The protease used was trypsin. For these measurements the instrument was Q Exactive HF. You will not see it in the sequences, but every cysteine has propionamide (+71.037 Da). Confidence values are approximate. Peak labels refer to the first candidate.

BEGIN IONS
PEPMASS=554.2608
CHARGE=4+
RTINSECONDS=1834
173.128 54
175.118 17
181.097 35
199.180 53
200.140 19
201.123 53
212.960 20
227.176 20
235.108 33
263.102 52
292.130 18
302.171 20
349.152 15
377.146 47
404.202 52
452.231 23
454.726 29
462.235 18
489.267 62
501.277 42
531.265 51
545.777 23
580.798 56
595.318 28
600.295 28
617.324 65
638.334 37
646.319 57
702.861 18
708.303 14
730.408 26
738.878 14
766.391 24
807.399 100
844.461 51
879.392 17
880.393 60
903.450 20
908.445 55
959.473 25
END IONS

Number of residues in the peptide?
Length: 20 residues.

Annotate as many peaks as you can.
| m/z | ion |
|---|---|
| 175.12 | y1 |
| 501.28 | y5 |
| 638.33 | y6 |
| 766.39 | y7 |
| 903.45 | y8 |
| 452.23 | y8++ |
| 531.27 | y10++ |
| 580.80 | y11++ |
| 646.32 | y12++ |
| 702.86 | y13++ |
| 292.13 | b2 |
| 349.15 | b3 |

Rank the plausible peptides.
YQGTDCALMVSAHQHPASAR (secure)
Apparently also in the isolation window: FDNIQGDAVK, 2+, precursor 553.78. Ions: b2 263.10, b3 377.15, y5 489.27, y6 617.32, y7 730.41, y9 959.47